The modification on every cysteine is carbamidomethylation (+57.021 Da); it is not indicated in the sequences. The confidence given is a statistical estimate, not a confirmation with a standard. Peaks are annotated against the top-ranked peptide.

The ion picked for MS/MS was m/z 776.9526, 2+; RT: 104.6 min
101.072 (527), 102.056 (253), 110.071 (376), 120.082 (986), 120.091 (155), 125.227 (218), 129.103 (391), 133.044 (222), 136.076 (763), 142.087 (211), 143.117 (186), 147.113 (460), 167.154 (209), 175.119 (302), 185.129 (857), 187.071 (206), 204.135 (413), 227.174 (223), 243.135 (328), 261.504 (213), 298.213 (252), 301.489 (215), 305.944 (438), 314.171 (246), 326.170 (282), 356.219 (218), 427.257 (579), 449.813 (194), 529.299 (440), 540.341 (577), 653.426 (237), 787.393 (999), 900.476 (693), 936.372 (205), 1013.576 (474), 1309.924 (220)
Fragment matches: 102.056 -> imm(E) | 129.103 -> y1-H2O | 147.113 -> y1 | 185.129 -> b2 | 204.135 -> y2 | 227.174 -> int(LL) | 243.135 -> int(LE) | 298.213 -> b3 | 314.171 -> int(ALE) | 326.170 -> int(PEV) | 356.219 -> int(LEL) | 427.257 -> b4 | 529.299 -> y5 | 540.341 -> b5 | 653.426 -> b6 | 787.393 -> y8 | 900.476 -> y9
Peptide call: IALELLIGSNPEVGK - 0.99
Modifications: none; Chemical formula: C70H121N17O22; Calculated mass: 1551.8872 Da; Precursor mass error: +2.2 ppm; Cleavages seen: 9 of 14; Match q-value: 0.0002

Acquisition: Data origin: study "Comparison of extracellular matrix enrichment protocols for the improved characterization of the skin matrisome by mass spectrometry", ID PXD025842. The sample is from Mus musculus. Conditions of this sample: material: back skin; extract: enzymatic decellularization (phospholipase A2). Peptides were generated by digestion with trypsin. The peptides were measured on Q Exactive HF.